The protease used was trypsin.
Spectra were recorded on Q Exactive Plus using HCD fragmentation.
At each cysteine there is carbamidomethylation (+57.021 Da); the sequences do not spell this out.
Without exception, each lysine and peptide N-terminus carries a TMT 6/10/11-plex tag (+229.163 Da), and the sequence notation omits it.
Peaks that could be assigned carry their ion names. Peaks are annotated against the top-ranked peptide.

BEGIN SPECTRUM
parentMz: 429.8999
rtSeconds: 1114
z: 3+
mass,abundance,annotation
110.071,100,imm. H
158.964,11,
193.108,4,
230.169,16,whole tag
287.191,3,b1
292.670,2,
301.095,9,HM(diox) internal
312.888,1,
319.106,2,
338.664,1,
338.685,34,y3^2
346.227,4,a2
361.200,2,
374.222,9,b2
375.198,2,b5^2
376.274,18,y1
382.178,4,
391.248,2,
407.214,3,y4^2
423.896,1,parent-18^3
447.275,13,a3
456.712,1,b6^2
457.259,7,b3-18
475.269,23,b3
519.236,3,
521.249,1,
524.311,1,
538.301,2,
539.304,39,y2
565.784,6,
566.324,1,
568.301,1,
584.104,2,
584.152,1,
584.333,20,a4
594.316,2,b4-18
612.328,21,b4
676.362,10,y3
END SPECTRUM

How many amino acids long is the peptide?
7 residues in total.

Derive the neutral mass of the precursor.
Result 1286.678 Da; calc: (m/z − 1.00728) × 3.

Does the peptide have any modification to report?
Yes. To report: dioxidation on M6.

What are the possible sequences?
#1 GSTHHM(diox)K	very likely